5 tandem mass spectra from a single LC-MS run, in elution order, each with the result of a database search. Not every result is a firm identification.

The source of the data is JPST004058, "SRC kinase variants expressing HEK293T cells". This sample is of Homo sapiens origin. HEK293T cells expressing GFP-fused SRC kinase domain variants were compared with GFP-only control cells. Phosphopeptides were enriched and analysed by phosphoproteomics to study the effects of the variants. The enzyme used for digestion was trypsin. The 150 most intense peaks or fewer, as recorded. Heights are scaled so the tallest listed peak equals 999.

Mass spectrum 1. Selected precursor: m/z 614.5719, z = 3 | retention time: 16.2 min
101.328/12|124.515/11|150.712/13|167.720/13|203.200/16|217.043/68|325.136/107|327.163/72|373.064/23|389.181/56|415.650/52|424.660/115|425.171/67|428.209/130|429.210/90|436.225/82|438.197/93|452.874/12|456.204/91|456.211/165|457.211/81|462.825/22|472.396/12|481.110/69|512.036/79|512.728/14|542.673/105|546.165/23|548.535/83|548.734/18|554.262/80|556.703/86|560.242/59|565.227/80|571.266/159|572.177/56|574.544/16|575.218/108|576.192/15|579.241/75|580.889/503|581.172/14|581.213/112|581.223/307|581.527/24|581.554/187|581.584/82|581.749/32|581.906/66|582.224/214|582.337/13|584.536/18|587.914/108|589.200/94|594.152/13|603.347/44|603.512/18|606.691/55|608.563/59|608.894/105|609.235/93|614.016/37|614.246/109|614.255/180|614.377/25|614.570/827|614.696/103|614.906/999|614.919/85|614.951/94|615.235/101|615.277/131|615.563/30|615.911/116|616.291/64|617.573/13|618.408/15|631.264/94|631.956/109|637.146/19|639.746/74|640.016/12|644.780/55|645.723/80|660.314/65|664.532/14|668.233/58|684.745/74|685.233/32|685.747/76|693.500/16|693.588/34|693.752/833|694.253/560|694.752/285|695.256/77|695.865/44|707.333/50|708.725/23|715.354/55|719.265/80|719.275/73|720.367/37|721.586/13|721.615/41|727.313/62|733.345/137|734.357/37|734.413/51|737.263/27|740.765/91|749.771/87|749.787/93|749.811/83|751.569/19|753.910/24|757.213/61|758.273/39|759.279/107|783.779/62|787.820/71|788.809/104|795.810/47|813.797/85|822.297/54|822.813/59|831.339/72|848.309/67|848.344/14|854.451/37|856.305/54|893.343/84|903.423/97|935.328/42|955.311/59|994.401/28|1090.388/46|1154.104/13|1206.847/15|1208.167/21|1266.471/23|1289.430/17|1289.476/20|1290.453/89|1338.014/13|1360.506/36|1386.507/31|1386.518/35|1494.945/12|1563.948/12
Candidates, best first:
  TPGAEPPTY(ph)EC(cam)SHC(cam)R: highly likely
Fragment annotation: 327.163 is b4 | 415.650 is y6-H2O^2+ | 424.660 is y6^2+ | 438.197 is b5-H2O | 456.211 is b5 | 457.211 is b5 isotope | 546.165 is y7^2+ | 548.535 is y13^3+ | 580.889 is y14^3+ | 581.223 is y14^3+ isotope | 581.554 is y14^3+ 2nd isotope | 581.906 is prec-H3PO4^3+ | 608.563 is prec-H2O^3+ | 608.894 is prec-NH3^3+ | 614.570 is prec^3+ | 614.906 is prec^3+ isotope | 615.235 is prec^3+ 2nd isotope | 668.233 is internal-PPTY(ph)E | 684.745 is y10-H2O^2+ | 685.233 is y10-NH3^2+ | 693.752 is y10^2+ | 694.253 is y10^2+ isotope | 694.752 is y10^2+ 2nd isotope | 695.256 is y10^2+ 3rd isotope | 719.275 is y5 | 733.345 is b8-H2O | 749.771 is y11-NH3^2+ | 758.273 is y11^2+ | 813.797 is y13-NH3^2+ | 822.297 is y13^2+ | 848.309 is y6 | 994.401 is b9 | 1289.430 is y9 | 1386.507 is y10

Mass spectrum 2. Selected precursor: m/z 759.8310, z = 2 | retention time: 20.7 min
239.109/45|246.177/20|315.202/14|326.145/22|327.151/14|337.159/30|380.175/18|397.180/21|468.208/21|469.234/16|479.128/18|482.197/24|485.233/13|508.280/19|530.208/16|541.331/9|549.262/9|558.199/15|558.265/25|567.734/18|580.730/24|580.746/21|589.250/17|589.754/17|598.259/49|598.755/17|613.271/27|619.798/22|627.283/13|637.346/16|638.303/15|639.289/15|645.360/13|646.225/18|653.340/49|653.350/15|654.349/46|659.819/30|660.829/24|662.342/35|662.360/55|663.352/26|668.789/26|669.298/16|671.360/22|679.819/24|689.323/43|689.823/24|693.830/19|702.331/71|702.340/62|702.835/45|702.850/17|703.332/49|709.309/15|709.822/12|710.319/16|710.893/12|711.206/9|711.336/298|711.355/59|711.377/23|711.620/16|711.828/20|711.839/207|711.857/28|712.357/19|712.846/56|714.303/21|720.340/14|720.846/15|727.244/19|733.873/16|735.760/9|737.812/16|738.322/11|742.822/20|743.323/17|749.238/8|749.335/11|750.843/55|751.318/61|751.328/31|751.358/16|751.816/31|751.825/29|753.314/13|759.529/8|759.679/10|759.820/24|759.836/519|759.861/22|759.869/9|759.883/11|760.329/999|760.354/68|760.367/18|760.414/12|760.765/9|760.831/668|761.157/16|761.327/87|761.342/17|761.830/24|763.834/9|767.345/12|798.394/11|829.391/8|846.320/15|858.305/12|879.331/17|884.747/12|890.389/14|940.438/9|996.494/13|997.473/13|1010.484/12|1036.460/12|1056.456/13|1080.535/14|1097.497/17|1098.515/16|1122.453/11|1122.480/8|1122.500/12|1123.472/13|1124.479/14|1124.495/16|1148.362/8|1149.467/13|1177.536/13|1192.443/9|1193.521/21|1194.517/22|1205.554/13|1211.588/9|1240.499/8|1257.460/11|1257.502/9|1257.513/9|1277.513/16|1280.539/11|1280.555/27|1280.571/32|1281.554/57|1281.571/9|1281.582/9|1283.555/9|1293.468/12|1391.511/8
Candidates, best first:
  THSASFY(ph)SVSQPK: more likely than not
  THSAS(ph)FYSVSQPK: less likely
Positional isomers that this scan does not fully resolve.
Fragment annotation for the first candidate: 239.109 is b2 | 326.145 is b3 | 397.180 is b4 | 613.271 is b6-H2O | 645.360 is y6 | 709.309 is y12^2+ | 751.318 is prec-NH3^2+ | 751.816 is prec-NH3^2+ isotope | 759.836 is prec^2+ | 1122.500 is y9 | 1193.521 is y10 | 1194.517 is y10 isotope | 1257.502 is b11-H2O | 1280.555 is y11

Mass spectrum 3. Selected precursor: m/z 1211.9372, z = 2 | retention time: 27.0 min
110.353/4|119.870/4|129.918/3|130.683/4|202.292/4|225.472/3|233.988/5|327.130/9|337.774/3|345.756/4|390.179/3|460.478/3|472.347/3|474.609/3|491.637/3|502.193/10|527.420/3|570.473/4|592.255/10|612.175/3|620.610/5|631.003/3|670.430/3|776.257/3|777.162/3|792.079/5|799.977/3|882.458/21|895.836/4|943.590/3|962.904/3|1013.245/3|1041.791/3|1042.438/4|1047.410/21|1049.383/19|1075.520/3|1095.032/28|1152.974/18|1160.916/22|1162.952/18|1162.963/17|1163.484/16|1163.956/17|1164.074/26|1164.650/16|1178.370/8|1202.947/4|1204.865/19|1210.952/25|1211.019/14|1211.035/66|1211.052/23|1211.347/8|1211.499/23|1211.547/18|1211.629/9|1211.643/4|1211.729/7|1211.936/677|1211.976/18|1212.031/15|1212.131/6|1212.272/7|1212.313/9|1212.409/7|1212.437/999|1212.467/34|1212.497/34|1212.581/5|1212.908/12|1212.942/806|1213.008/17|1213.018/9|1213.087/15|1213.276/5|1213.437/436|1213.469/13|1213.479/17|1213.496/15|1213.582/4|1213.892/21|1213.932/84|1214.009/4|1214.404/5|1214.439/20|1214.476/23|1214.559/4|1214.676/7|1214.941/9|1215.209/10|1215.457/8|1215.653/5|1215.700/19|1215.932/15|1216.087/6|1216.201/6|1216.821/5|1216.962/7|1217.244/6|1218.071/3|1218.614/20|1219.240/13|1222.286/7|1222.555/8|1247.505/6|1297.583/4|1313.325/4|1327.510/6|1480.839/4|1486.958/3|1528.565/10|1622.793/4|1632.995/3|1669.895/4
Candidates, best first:
  YYMS(ph)DDISRDSDGMDEQC(cam)R: less likely
  YYMSDDISRDS(ph)DGMDEQC(cam)R: less likely
  YY(ph)MSDDISRDSDGMDEQC(cam)R: less likely
  YYMSDDIS(ph)RDSDGMDEQC(cam)R: less likely
Positional isomers that this scan does not fully resolve.
Fragment annotation for the first candidate: 327.130 is b2 | 592.255 is y4 | 1162.952 is prec-H3PO4^2+ | 1202.947 is prec-H2O^2+ | 1211.936 is prec^2+

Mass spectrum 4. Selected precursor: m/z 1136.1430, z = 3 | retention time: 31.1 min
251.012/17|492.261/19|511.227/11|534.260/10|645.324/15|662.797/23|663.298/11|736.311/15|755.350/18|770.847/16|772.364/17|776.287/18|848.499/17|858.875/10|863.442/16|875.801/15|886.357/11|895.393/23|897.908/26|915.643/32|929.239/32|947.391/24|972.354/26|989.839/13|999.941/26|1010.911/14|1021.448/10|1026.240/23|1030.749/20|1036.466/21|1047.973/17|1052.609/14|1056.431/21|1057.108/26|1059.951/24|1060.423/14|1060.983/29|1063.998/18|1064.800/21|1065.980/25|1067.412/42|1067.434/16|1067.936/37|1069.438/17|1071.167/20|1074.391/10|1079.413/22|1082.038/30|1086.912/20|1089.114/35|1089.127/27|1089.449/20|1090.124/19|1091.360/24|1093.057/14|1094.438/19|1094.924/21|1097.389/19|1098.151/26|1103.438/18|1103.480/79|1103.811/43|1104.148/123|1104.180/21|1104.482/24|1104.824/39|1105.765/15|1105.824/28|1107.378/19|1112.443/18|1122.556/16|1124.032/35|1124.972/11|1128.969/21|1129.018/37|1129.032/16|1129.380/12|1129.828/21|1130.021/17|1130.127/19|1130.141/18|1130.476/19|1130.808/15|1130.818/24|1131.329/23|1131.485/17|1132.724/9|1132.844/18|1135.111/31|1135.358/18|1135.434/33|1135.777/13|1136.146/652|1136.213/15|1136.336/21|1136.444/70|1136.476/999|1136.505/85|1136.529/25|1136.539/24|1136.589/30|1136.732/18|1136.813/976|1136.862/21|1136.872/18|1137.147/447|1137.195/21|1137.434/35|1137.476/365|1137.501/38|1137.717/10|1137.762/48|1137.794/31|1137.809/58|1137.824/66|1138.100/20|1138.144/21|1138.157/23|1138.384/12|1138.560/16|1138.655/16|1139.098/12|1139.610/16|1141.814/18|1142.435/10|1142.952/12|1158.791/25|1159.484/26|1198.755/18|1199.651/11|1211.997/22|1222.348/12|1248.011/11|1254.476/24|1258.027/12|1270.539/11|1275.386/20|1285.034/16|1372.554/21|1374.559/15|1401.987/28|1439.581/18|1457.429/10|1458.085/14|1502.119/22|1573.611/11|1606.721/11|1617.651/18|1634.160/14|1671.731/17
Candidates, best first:
  AAFTTPDHAPLS(ph)PQSSVAS(ph)SGSEQTEEQGSSR: less likely
  AAFTTPDHAPLS(ph)PQSSVASS(ph)GSEQTEEQGSSR: less likely
  AAFTTPDHAPLS(ph)PQSSVASSGS(ph)EQTEEQGSSR: less likely
  AAFTTPDHAPLS(ph)PQSS(ph)VASSGSEQTEEQGSSR: less likely
Positional isomers that this scan does not fully resolve.
Fragment annotation for the first candidate: 511.227 is y9^2+ | 534.260 is y5 | 897.908 is y18-H3PO4^2+ | 1010.911 is y19^2+ | 1021.448 is y9 | 1036.466 is b21-H3PO4^2+ | 1103.480 is prec-H3PO4^3+ | 1103.811 is prec-H3PO4^3+ isotope | 1104.148 is prec-H3PO4^3+ 2nd isotope | 1104.482 is prec-H3PO4^3+ 3rd isotope | 1122.556 is b11 | 1128.969 is b22^2+ | 1130.141 is prec-H2O^3+ | 1130.476 is prec-H2O^3+ isotope | 1130.808 is prec-H2O^3+ 2nd isotope | 1130.818 is prec-H2O^3+ 2nd isotope | 1136.146 is prec^3+ | 1142.952 is y21^2+ | 1248.011 is y23^2+ | 1372.554 is b26^2+ | 1458.085 is y27^2+ | 1671.731 is b16-NH3

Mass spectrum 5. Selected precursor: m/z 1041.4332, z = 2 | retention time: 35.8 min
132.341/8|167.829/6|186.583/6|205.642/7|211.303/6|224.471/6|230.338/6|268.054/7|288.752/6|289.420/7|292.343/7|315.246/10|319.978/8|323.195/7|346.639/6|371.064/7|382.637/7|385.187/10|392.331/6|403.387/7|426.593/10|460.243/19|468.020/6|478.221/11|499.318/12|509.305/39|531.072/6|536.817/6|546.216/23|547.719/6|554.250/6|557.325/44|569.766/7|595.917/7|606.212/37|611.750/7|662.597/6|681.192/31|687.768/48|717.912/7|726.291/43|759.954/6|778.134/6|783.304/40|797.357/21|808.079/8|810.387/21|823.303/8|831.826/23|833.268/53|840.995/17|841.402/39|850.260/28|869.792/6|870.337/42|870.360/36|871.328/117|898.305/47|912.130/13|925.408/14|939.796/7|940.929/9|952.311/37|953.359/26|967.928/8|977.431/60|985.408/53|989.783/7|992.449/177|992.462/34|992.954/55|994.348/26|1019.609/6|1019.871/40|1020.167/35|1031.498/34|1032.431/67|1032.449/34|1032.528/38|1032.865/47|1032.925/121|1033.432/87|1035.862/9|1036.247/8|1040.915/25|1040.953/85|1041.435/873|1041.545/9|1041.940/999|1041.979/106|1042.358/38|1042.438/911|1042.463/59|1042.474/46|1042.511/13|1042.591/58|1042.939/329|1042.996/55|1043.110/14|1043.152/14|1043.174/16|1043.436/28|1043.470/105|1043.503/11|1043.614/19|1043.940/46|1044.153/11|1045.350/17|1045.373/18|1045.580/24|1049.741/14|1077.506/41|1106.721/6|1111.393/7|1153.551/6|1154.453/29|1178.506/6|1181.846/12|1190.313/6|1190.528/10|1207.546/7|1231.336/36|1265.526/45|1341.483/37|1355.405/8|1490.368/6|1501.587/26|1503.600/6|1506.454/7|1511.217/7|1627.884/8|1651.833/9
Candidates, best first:
  EVIKPY(ph)DWTYTTDY(ph)K: highly likely
Fragment annotation: 606.212 is y4 | 810.387 is b6 | 870.337 is y6 | 925.408 is b7 | 953.359 is y7-H2O | 992.449 is prec-H3PO4^2+ | 992.954 is prec-H3PO4^2+ isotope | 1032.431 is prec-H2O^2+ | 1032.925 is prec-NH3^2+ | 1033.432 is prec-NH3^2+ isotope | 1041.435 is prec^2+ | 1041.940 is prec^2+ isotope | 1042.438 is prec^2+ 2nd isotope